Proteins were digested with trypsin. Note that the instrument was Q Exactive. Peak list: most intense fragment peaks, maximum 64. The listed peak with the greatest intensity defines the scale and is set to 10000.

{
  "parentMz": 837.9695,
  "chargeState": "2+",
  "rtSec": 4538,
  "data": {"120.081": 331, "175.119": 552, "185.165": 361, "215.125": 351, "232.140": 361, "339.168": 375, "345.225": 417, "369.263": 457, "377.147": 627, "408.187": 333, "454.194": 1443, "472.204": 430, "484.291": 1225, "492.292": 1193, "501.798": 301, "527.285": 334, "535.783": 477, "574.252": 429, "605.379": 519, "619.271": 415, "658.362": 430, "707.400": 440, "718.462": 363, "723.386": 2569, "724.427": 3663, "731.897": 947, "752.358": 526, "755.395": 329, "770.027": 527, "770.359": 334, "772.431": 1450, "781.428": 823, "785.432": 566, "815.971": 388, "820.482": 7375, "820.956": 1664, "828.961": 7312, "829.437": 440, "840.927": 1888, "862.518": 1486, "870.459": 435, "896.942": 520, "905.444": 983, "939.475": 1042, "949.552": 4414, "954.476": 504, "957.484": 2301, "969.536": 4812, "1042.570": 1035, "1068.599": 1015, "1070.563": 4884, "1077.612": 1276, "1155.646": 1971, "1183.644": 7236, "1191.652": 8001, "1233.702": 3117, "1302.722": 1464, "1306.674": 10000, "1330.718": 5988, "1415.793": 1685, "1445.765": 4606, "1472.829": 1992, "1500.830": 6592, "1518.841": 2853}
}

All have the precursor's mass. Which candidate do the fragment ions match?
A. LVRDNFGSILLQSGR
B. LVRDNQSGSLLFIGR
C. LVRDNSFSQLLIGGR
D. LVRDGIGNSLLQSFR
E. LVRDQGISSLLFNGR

B. b and y ions that find a matching peak: 10 for A, 22 for B, 10 for C, 8 for D and 9 for E.

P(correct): 99%
Assigned peaks: 175.119 (y1), 232.140 (y2), 345.225 (y3), 492.292 (y4), 605.379 (y5), 718.462 (y6), 862.518 (y8), 949.552 (y9), 1077.612 (y10), 1191.652 (y11), 1306.674 (y12), 731.897 (y13++), 781.428 (y14++), 369.263 (b3), 484.291 (b4), 870.459 (b8), 957.484 (b9), 1070.563 (b10), 535.783 (b10++), 1183.644 (b11), 1330.718 (b12), 1500.830 (b14), 1445.765 (y13-NH3), 723.386 (y13-NH3++), 772.431 (y14-H2O++), 939.475 (b9-H2O), 185.165 (a2), 1042.570 (a10), 1155.646 (a11), 1302.722 (a12), 1472.829 (a14), 828.961 (p-H2O++), 120.081 (imm. F)